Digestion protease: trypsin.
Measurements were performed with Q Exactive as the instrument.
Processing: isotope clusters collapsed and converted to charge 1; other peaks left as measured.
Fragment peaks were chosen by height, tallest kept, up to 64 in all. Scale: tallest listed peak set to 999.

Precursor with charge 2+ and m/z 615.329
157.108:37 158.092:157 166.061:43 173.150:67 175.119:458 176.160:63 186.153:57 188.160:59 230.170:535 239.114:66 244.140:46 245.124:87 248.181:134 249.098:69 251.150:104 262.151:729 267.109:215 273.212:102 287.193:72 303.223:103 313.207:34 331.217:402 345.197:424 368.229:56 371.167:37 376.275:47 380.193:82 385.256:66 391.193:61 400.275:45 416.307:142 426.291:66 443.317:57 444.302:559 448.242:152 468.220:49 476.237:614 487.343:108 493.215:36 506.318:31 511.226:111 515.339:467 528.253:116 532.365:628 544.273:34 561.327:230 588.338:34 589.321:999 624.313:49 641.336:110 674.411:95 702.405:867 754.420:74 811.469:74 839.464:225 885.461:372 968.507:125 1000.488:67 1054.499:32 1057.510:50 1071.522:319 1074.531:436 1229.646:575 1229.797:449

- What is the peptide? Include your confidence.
    (+229.16)-DMIIHESR: 99%

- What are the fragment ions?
  y1-H2O 157.108; y1-NH3 158.092; y1 175.119; cleaved tag 230.170; internal HE-CO 239.114; y2-H2O 244.140; y2-NH3 245.124; internal HE-H2O 249.098; internal IH 251.150; y2 262.151; internal HE 267.109; b1 345.197; internal IHE 380.193; y3 391.193; a2 448.242; b2 476.237; y4-NH3 511.226; y4 528.253; a3 561.327; b3 589.321; y5-NH3 624.313; y5 641.336; a4 674.411; b4 702.405; y6 754.420; a5 811.469; b5 839.464; y7 885.461; b6 968.507; parent 1229.646

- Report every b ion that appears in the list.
  b1, b2, b3, b4, b5 and b6.

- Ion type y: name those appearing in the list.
  y1, y2, y3, y4, y5, y6 and y7.

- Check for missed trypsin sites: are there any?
  Zero.

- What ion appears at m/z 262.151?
  What appears at m/z 262.151 is y2, namely the last 2 residues (SR), charge 1+.